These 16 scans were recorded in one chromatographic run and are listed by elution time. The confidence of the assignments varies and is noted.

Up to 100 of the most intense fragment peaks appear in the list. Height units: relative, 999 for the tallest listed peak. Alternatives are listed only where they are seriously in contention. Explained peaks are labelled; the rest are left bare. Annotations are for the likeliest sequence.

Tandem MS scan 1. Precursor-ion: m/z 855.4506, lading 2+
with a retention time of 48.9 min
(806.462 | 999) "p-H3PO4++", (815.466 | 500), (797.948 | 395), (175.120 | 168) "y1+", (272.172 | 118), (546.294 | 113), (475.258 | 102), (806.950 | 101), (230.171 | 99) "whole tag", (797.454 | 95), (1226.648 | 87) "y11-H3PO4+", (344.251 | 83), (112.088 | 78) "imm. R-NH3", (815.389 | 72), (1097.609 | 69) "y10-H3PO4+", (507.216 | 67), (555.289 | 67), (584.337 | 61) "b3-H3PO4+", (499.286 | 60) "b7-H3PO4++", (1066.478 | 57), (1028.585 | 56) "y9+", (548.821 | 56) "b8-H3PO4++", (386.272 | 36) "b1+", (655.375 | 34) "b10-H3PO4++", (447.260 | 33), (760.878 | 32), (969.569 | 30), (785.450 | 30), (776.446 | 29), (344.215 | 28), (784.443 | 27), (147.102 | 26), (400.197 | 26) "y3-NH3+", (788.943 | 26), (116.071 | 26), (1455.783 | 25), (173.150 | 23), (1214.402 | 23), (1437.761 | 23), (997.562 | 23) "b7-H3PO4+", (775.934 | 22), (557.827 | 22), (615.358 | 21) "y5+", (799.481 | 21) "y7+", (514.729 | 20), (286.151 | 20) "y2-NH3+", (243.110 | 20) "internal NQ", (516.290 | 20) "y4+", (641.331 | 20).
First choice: [+229.1629]-RES[+79.9663]QTALVVNQR, probability 95%
Bonds covered: 6 of 11; Residues the ladder does not order: E2-S3, Q4-T5, A6-L7, V9-Q11

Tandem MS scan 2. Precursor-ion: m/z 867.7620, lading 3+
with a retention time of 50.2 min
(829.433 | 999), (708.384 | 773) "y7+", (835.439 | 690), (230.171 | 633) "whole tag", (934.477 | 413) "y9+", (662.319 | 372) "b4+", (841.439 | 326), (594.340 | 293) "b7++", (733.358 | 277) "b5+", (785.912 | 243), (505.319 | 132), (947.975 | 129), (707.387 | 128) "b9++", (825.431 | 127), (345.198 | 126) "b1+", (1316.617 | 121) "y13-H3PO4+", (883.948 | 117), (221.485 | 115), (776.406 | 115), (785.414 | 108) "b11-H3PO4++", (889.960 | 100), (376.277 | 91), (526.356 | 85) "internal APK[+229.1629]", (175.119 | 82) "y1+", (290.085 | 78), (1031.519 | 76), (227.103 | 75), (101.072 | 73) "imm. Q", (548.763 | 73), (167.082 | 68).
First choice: [+229.1629]-DSTEAPK[+229.1629]PESS[+79.9663]PEPPPGQGR, probability 80%; else [+229.1629]-DSTEAPK[+229.1629]PES[+79.9663]SPEPPPGQGR, probability 10%
The doubt is over which residue is modified.

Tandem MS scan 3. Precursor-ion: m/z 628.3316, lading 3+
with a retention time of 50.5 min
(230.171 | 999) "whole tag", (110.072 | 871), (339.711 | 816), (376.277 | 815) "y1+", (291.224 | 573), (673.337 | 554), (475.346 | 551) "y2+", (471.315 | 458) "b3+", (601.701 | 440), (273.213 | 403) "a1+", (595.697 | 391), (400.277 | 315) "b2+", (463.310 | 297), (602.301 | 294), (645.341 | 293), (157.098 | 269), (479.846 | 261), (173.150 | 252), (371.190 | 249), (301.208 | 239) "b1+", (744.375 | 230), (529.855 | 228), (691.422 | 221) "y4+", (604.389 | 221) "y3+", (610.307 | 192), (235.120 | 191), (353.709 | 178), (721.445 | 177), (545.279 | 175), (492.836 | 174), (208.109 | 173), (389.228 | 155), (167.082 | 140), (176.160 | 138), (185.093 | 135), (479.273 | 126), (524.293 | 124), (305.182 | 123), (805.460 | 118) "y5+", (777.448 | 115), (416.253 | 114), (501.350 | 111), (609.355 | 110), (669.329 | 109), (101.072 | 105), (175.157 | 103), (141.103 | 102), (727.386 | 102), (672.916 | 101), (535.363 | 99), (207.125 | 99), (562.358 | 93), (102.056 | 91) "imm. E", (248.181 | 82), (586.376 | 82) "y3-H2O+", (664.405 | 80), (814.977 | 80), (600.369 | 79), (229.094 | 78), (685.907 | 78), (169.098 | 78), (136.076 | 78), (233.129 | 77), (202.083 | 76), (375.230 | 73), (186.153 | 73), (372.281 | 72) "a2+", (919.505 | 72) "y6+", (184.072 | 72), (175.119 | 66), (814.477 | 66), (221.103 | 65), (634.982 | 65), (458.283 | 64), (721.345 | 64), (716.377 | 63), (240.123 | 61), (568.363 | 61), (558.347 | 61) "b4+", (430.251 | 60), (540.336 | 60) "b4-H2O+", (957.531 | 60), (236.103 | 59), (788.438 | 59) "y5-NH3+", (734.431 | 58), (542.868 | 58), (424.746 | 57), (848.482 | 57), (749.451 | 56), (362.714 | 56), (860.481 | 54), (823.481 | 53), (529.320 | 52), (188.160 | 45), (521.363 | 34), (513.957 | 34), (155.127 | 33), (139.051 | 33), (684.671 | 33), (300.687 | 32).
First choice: [+229.1629]-AVASS[+79.9663]PAANNSEVK[+229.1629], probability 98%
Bonds covered: 10 of 13; Residues the ladder does not order: S5-A8

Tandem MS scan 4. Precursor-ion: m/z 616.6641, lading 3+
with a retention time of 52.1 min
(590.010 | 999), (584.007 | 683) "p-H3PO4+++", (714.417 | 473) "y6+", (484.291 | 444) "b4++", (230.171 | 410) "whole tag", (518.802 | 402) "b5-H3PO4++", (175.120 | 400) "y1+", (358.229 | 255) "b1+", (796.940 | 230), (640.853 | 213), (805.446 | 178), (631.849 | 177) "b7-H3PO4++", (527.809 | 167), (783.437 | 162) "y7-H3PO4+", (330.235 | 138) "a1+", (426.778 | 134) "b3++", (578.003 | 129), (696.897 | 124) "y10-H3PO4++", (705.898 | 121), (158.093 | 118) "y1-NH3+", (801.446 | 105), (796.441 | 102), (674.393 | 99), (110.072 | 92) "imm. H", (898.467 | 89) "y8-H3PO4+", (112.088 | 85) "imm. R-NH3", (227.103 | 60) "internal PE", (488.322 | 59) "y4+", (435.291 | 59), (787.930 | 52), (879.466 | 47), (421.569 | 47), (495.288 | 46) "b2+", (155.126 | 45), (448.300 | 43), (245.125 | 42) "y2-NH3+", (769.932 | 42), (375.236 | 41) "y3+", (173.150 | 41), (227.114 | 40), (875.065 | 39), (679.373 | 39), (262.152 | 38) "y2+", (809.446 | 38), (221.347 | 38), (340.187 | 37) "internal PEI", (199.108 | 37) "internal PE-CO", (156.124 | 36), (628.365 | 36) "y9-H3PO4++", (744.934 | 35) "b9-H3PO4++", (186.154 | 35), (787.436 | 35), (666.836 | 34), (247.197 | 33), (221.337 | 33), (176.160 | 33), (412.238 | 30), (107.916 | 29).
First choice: [+229.1629]-QHK[+229.1629]DS[+79.9663]PEILSR, probability 99%
Bonds covered: 9 of 10; Residues the ladder does not order: P6-E7

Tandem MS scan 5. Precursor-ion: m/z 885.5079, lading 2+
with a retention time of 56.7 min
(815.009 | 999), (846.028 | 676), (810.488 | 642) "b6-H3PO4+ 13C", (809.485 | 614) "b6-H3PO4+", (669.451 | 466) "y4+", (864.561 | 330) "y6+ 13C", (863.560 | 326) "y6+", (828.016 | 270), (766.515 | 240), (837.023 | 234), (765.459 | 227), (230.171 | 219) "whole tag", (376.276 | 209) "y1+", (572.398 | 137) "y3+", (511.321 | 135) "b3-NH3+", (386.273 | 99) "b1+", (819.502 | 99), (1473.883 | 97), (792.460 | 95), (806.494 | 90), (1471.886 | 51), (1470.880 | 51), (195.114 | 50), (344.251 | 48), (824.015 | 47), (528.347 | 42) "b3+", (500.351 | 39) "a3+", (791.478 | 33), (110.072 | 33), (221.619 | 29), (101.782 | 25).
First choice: [+229.1629]-RAAPTT[+79.9663]PPPPVK[+229.1629], probability 80%; else [+229.1629]-RAAPT[+79.9663]TPPPPVK[+229.1629], probability 20%
The doubt is over which residue is modified.

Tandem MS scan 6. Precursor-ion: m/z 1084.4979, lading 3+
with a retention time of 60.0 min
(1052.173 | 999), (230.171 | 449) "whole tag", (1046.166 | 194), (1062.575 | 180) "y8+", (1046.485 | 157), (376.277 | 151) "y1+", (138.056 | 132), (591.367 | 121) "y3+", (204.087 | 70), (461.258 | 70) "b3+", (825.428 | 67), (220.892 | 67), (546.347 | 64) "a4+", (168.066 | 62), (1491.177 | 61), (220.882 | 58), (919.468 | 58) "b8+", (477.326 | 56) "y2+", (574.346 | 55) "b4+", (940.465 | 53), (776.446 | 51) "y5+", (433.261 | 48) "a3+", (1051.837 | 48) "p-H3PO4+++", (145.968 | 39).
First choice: [+229.1629]-SGSLGSSNGDS[+79.9663]DTEREVSDSQAGQNTK[+229.1629], probability 40%; else [+229.1629]-SGSLGSSNGDSDTEREVS[+79.9663]DSQAGQNTK[+229.1629], probability 20%; else [+229.1629]-SGSLGSSNGDSDT[+79.9663]EREVSDSQAGQNTK[+229.1629], probability 15%; else [+229.1629]-SGSLGS[+79.9663]SNGDSDTEREVSDSQAGQNTK[+229.1629], probability 10%
The doubt is over which residue is modified.

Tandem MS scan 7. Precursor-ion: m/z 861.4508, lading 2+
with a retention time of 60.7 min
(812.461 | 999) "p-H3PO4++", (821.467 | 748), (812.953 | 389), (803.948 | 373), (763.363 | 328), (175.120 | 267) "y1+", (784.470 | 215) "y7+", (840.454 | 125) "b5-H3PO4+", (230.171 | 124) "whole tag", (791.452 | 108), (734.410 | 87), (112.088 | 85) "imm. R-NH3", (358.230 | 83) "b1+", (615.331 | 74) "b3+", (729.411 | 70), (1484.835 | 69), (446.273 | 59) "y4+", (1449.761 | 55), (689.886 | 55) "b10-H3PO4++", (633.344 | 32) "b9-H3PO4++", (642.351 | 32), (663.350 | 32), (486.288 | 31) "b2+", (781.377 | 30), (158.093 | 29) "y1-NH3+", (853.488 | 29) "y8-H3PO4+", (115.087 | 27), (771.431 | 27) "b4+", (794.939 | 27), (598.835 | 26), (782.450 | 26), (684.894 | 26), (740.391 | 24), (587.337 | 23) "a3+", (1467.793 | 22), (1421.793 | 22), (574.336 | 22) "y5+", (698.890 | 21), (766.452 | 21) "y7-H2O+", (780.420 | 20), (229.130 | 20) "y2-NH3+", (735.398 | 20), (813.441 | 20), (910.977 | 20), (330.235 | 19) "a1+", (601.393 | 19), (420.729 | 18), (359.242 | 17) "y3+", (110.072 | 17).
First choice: [+229.1629]-QQERS[+79.9663]PLQSLAR, probability 99%
Bonds covered: 9 of 11; Residues the ladder does not order: P6-L7, L10-A11

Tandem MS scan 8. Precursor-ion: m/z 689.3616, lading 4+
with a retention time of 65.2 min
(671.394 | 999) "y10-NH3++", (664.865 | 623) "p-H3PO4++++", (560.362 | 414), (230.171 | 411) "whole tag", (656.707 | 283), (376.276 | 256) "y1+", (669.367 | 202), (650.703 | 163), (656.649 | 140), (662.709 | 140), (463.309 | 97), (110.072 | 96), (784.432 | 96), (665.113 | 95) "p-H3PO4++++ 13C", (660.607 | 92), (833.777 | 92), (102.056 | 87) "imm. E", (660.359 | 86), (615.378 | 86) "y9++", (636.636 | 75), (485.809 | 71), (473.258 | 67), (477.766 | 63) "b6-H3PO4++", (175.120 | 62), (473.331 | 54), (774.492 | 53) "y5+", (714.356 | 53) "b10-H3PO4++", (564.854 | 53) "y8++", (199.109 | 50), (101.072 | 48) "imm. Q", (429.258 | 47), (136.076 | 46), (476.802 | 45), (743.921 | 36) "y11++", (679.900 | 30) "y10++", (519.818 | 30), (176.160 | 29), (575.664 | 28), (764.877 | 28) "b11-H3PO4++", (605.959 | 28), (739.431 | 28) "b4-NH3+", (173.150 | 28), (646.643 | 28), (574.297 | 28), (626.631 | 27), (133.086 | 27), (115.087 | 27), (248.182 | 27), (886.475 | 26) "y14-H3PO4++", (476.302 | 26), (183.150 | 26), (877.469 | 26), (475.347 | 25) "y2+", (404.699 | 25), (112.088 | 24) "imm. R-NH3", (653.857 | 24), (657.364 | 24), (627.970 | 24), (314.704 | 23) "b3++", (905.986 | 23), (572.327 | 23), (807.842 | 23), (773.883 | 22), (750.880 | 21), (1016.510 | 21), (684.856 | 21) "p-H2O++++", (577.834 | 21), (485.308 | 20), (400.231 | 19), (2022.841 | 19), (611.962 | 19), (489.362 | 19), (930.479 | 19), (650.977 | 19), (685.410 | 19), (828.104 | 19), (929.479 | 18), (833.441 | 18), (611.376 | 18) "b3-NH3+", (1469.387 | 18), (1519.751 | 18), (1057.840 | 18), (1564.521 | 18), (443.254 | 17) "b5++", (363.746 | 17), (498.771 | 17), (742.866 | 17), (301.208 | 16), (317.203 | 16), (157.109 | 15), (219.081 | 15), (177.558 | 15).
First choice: [+229.1629]-IERQES[+79.9663]SEQETPTRGELVK[+229.1629], probability 95%
Bonds covered: 9 of 18; Residues the ladder does not order: I1-R3, Q4-E5, S6-E8, P12-R14, G15-L17

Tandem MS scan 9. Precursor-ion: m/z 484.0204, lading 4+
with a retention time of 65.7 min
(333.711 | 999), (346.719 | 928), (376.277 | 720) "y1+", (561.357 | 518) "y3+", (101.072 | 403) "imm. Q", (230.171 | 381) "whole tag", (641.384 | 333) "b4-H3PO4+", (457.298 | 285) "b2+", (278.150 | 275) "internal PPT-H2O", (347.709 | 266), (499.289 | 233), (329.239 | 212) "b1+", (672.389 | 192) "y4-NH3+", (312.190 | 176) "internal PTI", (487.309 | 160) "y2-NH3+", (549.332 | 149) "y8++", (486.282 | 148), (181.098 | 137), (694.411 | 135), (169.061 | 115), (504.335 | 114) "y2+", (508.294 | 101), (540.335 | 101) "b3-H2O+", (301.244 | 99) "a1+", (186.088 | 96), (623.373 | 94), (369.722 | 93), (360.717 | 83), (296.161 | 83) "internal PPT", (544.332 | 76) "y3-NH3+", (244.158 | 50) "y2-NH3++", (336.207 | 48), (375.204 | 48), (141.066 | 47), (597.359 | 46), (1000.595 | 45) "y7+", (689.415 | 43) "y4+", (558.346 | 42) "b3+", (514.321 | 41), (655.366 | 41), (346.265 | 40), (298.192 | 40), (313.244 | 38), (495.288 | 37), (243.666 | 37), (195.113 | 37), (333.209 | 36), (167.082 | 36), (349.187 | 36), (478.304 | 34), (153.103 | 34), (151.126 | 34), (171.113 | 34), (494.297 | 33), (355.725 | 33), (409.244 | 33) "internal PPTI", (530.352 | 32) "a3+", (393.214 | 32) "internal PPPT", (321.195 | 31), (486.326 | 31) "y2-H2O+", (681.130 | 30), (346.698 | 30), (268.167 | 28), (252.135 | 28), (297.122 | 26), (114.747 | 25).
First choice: [+229.1629]-VQTT[+79.9663]PPPTIQGQK[+229.1629], probability 95%
Bonds covered: 9 of 12; Residues the ladder does not order: T4-P5, P7-I9

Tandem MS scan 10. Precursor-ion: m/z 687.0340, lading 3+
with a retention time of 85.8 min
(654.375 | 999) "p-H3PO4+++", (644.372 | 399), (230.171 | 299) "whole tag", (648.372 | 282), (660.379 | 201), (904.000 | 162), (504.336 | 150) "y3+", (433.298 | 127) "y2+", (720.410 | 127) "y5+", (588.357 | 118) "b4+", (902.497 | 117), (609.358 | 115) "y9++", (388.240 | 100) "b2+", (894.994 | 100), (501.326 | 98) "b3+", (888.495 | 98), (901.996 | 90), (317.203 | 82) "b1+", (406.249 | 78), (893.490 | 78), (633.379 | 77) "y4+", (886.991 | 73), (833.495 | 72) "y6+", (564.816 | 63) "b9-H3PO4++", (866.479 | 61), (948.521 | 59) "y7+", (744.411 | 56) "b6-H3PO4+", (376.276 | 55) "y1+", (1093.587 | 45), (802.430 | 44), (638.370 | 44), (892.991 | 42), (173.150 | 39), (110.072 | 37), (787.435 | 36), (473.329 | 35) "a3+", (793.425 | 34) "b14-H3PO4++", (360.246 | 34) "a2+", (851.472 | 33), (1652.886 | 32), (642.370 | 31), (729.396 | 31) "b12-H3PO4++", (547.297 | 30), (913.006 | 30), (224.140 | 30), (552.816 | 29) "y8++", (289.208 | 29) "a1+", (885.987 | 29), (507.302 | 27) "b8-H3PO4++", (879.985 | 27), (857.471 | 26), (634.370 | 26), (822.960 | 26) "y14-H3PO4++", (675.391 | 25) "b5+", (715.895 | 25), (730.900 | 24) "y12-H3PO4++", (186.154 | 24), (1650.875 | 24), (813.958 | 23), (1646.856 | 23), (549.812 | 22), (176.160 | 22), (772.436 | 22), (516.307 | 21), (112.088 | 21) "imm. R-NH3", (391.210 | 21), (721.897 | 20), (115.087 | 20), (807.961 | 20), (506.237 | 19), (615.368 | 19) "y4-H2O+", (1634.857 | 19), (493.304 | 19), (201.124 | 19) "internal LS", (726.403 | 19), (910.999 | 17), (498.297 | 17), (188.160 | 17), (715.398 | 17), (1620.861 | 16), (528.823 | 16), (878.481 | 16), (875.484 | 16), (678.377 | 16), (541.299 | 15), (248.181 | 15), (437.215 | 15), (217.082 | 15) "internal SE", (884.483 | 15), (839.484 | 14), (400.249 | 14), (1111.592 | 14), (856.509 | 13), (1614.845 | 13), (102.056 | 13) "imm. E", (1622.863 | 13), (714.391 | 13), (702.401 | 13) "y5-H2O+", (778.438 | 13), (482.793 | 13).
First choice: [+229.1629]-SALSSS[+79.9663]LRDLSEAGK[+229.1629], probability 95%; else [+229.1629]-SALSS[+79.9663]SLRDLSEAGK[+229.1629], probability 5%
The doubt is over which residue is modified.
Bonds covered: 14 of 14; Residues the ladder does not order: none

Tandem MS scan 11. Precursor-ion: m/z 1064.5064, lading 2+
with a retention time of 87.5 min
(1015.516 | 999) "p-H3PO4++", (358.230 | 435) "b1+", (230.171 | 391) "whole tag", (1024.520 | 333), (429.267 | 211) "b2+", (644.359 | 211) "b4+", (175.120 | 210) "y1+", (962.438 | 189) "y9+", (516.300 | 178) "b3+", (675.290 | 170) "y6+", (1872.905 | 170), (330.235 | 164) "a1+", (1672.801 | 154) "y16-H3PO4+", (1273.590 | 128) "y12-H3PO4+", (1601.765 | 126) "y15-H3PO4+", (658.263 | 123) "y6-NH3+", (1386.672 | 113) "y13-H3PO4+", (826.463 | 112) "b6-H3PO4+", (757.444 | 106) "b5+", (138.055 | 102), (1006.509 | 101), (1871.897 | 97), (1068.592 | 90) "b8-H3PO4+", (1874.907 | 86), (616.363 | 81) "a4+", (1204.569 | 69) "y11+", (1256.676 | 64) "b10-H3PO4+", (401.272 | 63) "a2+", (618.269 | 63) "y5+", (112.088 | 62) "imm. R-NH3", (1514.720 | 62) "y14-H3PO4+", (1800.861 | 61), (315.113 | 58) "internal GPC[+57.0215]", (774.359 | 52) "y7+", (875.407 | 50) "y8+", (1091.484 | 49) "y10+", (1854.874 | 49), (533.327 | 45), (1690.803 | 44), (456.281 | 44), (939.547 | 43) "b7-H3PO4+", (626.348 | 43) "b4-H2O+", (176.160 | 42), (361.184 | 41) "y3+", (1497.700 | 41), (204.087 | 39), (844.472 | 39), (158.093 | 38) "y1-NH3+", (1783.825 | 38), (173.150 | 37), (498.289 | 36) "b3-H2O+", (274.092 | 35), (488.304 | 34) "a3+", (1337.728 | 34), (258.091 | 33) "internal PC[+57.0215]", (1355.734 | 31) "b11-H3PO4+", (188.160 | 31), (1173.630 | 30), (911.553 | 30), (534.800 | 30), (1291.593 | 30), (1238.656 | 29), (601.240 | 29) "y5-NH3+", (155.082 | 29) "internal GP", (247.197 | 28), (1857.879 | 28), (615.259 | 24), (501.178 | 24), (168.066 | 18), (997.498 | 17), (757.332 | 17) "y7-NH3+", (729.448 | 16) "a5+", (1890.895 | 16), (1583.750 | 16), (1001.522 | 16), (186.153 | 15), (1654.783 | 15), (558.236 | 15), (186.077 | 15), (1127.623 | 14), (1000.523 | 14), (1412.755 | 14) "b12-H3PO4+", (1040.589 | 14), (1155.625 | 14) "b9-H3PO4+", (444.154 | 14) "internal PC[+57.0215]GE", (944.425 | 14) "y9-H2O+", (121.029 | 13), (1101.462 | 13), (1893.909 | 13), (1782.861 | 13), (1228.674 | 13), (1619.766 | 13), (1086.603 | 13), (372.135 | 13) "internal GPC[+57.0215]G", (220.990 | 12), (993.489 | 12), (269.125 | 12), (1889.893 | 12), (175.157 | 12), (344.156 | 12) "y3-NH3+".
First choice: [+229.1629]-QASQLS[+79.9663]LESTVGPC[+57.0215]GER, probability 99%
Bonds covered: 14 of 16; Residues the ladder does not order: P13-C14, G15-E16

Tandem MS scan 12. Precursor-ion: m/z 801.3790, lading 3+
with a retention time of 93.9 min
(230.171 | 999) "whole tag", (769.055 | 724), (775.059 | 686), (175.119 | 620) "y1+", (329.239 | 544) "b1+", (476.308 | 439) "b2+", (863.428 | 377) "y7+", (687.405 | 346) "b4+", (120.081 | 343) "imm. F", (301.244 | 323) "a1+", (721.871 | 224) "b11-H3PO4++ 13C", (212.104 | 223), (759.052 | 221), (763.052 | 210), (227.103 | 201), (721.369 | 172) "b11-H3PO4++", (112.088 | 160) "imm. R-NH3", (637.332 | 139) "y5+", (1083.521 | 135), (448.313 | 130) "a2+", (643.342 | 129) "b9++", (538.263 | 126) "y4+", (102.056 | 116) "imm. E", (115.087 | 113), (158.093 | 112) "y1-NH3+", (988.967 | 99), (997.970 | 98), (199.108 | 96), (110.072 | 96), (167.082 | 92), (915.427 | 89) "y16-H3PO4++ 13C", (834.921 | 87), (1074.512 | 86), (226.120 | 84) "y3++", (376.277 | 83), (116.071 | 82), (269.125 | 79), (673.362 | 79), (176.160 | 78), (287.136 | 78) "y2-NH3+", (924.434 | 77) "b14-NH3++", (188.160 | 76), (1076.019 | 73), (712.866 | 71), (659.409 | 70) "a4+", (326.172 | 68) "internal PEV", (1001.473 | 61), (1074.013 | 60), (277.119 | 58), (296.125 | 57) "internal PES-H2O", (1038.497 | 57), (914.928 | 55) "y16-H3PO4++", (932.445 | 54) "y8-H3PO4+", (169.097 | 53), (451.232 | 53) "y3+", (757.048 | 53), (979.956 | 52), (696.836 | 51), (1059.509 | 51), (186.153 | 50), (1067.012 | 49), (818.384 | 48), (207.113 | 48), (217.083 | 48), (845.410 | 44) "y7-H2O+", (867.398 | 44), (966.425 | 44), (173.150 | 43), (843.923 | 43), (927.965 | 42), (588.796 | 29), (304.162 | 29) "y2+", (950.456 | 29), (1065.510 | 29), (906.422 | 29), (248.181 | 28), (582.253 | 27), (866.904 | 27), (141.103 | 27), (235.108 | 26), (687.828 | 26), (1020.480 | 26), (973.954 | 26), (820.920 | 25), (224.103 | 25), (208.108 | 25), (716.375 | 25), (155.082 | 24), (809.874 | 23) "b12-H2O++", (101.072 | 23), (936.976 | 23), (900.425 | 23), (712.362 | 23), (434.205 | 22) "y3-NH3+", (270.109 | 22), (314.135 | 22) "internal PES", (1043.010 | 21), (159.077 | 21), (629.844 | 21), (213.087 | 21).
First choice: [+229.1629]-VFPNPESERSS[+79.9663]PEVSFER, probability 80%; else [+229.1629]-VFPNPESERS[+79.9663]SPEVSFER, probability 15%
The doubt is over which residue is modified.

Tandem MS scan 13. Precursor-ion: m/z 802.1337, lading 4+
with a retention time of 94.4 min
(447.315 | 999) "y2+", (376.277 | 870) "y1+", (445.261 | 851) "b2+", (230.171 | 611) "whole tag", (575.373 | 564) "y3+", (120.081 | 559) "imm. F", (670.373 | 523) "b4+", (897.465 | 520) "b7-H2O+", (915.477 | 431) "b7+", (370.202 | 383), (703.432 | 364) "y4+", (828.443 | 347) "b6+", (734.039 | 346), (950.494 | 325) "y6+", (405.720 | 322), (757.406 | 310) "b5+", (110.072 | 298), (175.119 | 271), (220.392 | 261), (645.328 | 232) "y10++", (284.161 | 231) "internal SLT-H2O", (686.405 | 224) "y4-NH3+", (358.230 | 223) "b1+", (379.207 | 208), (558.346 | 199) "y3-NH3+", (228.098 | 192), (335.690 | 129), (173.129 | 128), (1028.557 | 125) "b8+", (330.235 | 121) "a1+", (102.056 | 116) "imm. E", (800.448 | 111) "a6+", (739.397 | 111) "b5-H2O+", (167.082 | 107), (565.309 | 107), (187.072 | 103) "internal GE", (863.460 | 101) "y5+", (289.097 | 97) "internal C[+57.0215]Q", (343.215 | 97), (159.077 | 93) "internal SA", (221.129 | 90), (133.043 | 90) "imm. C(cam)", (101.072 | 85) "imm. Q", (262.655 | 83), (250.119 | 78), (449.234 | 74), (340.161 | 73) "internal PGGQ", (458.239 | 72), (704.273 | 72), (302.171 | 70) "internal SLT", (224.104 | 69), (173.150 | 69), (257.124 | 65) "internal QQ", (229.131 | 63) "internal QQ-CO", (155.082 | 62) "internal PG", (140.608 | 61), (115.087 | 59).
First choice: [+229.1629]-QSPQSASLTFGEGTES[+79.9663]PGGQSC[+57.0215]QQAK[+229.1629], probability 75%; else [+229.1629]-QSPQSASLTFGEGT[+79.9663]ESPGGQSC[+57.0215]QQAK[+229.1629], probability 15%; else [+229.1629]-QSPQSASLT[+79.9663]FGEGTESPGGQSC[+57.0215]QQAK[+229.1629], probability 10%
The doubt is over which residue is modified.

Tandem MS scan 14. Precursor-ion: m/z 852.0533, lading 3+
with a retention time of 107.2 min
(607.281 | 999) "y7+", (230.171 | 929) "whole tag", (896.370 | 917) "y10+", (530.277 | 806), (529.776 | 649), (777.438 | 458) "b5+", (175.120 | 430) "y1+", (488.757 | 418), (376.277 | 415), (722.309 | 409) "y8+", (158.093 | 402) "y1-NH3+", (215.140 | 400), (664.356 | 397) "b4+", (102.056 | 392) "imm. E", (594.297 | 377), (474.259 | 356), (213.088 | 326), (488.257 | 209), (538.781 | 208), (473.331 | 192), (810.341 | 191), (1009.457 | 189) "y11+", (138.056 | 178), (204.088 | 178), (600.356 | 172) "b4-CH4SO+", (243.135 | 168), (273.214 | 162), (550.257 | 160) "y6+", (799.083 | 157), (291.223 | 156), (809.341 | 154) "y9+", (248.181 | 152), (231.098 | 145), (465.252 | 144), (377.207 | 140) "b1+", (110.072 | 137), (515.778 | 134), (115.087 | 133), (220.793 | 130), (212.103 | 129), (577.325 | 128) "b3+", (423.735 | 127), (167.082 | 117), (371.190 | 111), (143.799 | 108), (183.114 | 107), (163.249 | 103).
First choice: [+229.1629]-M[+15.9949]ISSIS[+79.9663]ETELELSSDGGSSSGR, probability 95%
Bonds covered: 11 of 21; Residues the ladder does not order: I2-S3, S6-E11, G17-G21

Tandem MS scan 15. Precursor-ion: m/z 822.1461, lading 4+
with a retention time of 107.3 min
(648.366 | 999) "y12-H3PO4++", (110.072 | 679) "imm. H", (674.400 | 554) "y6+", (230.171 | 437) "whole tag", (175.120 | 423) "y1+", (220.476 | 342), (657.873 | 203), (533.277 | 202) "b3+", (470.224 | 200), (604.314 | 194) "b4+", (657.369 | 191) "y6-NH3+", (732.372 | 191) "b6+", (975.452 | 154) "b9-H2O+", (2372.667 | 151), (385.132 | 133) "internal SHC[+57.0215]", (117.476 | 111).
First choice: [+229.1629]-SSEAAGSSSLISHC[+57.0215]SSDPADRLS[+79.9663]PFLAAR, probability 45%

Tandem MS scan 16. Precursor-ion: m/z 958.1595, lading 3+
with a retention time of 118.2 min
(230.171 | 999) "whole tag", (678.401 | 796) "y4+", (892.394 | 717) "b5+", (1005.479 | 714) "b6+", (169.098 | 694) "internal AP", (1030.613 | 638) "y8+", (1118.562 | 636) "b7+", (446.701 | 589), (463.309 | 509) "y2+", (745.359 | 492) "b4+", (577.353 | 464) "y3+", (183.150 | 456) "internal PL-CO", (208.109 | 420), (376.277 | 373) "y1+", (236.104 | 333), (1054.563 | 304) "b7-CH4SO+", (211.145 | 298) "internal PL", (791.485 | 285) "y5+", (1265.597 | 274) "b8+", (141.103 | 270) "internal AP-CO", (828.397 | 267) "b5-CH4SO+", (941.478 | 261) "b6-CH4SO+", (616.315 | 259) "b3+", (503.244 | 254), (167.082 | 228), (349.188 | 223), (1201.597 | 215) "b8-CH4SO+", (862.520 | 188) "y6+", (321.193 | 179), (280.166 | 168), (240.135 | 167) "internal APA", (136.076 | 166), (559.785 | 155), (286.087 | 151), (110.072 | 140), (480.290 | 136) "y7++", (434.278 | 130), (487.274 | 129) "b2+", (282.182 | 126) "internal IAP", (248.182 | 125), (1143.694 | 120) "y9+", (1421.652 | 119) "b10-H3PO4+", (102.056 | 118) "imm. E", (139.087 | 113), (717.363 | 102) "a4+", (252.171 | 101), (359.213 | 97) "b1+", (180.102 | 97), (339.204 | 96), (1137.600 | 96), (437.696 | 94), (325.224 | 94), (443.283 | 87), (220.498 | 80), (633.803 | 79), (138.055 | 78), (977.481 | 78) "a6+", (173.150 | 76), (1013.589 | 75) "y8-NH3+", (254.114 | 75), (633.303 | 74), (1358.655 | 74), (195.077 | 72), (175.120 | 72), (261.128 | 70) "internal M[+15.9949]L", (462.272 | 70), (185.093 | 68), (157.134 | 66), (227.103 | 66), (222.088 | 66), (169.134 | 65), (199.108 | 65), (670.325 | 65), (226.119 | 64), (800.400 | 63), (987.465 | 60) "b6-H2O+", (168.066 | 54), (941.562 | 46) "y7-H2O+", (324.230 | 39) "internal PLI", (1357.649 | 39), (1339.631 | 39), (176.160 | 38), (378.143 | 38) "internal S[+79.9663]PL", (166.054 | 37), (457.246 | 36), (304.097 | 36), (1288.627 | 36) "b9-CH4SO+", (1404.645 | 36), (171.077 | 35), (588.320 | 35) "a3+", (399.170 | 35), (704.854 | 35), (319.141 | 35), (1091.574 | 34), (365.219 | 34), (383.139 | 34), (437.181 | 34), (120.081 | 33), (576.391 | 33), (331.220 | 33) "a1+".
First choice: [+229.1629]-EQEEM[+15.9949]LLM[+15.9949]SS[+79.9663]PLIAPAITNSK[+229.1629], probability 85%; else [+229.1629]-EQEEM[+15.9949]LLM[+15.9949]S[+79.9663]SPLIAPAITNSK[+229.1629], probability 15%
The doubt is over which residue is modified.
Bonds covered: 17 of 20; Residues the ladder does not order: S9-L12

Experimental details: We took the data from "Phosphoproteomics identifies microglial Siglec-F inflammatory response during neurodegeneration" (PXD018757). Sample species: Mus musculus. Recorded for this sample: method: TMT labelled, phosphopeptide enrichment, LC-MS/MS. The peptides come from proteins digested with trypsin. These are HCD spectra.